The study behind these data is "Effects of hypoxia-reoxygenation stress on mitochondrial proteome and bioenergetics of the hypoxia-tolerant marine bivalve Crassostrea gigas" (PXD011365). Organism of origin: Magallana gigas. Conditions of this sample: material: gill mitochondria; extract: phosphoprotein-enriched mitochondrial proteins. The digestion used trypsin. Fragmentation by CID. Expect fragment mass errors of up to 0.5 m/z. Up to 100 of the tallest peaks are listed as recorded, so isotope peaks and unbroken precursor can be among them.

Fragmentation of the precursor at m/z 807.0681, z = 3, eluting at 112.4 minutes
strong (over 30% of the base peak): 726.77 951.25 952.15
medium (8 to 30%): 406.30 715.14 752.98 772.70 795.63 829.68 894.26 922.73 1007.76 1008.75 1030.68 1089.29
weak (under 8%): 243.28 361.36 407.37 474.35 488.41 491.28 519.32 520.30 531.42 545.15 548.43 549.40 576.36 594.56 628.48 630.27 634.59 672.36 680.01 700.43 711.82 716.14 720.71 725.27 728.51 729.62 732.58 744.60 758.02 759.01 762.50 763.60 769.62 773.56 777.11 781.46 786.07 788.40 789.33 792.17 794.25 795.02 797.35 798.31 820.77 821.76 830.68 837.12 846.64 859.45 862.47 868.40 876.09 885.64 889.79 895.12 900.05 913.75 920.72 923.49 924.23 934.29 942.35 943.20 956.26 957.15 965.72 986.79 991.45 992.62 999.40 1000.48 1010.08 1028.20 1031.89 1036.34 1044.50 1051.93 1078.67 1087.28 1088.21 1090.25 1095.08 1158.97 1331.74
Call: LEYLGGENN[Deamidated]GIAVISMERPEAR (good, 90%)
Calculated mass: 2418.1849 Da; Explained intensity: 58%; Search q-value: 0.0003; Order not fixed by the main ion series: G10-A12, V13-R22
Peak annotations: b3+ 406.30, b3+ 13C 407.37, a4+ 491.28, b4+ 519.32, b4+ 13C 520.30, y10++ 594.56, y18+++ 634.59, y13++ 715.14, y20+++ 726.77, b7+ 762.50, y21+++ 769.62, y14++ 772.70, y15++ 829.68, y16++ 894.26, y17++ 922.73, y18++ 951.25, b9+ 991.45, b9+ 13C 992.62, y19++ 1007.76, y20++ 1089.29